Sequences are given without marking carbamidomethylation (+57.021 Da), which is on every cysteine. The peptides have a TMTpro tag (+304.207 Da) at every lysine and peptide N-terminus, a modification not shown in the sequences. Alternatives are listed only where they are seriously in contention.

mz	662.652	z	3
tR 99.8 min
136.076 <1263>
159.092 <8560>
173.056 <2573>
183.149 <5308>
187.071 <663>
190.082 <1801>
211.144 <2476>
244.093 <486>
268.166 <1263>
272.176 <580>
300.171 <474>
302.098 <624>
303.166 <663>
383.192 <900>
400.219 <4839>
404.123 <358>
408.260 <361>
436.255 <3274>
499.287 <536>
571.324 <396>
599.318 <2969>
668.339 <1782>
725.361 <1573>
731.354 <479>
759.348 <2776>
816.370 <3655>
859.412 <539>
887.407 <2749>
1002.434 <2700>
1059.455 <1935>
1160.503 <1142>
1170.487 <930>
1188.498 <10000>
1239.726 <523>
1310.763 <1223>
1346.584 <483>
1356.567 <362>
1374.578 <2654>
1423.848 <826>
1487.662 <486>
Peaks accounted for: 136.076: imm(Y) | 159.092: imm(W) | 173.056: y2-NH3 | 183.149: int(PI-CO) | 187.071: int(AD) | 190.082: y2 | 211.144: int(PI) | 244.093: int(GAD) | 268.166: int(PIG) | 272.176: int(WL-CO) | 300.171: int(WL) | 302.098: int(DGE) | 303.166: y3 | 383.192: y4-NH3 | 400.219: y4 | 404.123: int(CGAD) | 408.260: a1 | 436.255: b1 | 499.287: y5 | 571.324: a2 | 599.318: b2 | 731.354: a3 | 759.348: b3 | 816.370: b4 | 859.412: a5 | 887.407: b5 | 1002.434: b6 | 1059.455: b7 | 1160.503: a8 | 1170.487: b8-H2O | 1188.498: b8 | 1346.584: a9 | 1356.567: b9-H2O | 1374.578: b9 | 1487.662: b10
Possible sequences: {"MYCGADGEWLVPIGN": "99%"}
Elemental formula: C82[13C]7H133N19[15N]2O26S2; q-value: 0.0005; Protein: receptor protein-tyrosine kinase (Epha4, D3ZZK3); Protein positions: 245-259; Cleavage: one end was not made by the enzyme

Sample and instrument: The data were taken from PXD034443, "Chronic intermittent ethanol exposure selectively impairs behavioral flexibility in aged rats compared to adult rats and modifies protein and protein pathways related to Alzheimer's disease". Sample source (organism): Rattus norvegicus. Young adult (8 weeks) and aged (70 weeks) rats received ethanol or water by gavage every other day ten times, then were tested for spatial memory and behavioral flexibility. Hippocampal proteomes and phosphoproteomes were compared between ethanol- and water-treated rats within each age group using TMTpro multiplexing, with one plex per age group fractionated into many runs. Protein cleavage by trypsin. Spectrometer: Q Exactive HF.